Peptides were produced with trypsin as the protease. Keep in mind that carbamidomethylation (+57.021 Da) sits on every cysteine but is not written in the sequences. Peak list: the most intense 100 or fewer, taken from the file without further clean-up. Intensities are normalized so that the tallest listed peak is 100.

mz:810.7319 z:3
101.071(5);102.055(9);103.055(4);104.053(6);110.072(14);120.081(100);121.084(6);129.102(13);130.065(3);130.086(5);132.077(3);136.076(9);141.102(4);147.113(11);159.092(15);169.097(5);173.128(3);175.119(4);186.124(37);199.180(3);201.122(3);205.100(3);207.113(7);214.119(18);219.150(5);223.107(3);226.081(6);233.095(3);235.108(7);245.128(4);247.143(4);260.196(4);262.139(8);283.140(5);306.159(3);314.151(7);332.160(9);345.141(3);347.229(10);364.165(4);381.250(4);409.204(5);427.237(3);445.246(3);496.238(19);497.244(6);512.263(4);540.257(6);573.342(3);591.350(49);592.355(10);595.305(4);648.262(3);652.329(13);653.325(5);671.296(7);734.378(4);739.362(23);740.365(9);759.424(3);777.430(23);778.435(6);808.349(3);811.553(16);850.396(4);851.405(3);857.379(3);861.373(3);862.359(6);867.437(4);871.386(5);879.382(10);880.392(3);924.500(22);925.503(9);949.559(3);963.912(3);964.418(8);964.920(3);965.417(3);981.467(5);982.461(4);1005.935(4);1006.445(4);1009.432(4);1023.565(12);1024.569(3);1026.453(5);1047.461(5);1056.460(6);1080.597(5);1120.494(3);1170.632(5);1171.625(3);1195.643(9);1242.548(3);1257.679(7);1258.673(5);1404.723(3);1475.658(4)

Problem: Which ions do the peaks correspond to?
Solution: 147.113 -> y1 | 260.196 -> y2 | 347.229 -> y3 | 591.350 -> y5 | 777.430 -> y6 | 924.500 -> y7 | 1023.565 -> y8 | 1170.632 -> y9 | 1257.679 -> y10 | 1404.723 -> y11 | 214.119 -> b2 | 808.349 -> b7 | 879.382 -> b8 | 1026.453 -> b9 | 129.102 -> y1-H2O | 130.086 -> y1-NH3 | 573.342 -> y5-H2O | 759.424 -> y6-H2O | 867.437 -> y14-NH3++ | 283.140 -> b3-H2O | 861.373 -> b8-H2O | 862.359 -> b8-NH3 | 1009.432 -> b9-NH3 | 1242.548 -> b11-H2O | 186.124 -> a2 | 173.128 -> int. SL-CO | 201.122 -> int. SL | 207.113 -> int. FS-CO | 219.150 -> int. FV-CO | 235.108 -> int. FS | 245.128 -> int. PF | 247.143 -> int. FV | 314.151 -> int. PFS-H2O | 332.160 -> int. PFS | 345.141 -> int. TDQ | 445.246 -> int. PFSL | 101.071 -> immonium Q | 120.081 -> immonium F | 136.076 -> immonium Y | 159.092 -> immonium W | 121.084 -> immonium F iso1 | 592.355 -> y5 iso1 | 778.435 -> y6 iso1 | 880.392 -> b8 iso1 | 925.503 -> y7 iso1 | 1024.569 -> y8 iso1 | 1171.625 -> y9 iso1 | 1258.673 -> y10 iso1

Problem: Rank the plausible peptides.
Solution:
  NVSYTDQAFFSFVFWPFSLK | 0.99
Further peaks fit a co-eluting peptide: MTVAHMWFDNQIHEADTTENQSGVSFDK, 4+, precursor 810.36. Ions: 233.095 -> b2 | 262.139 -> y2 | 496.238 -> y4 | 540.257 -> b5 | 595.305 -> y5 | 652.329 -> y6 | 671.296 -> b6 | 739.362 -> y7 | 857.379 -> b7 | 981.467 -> y9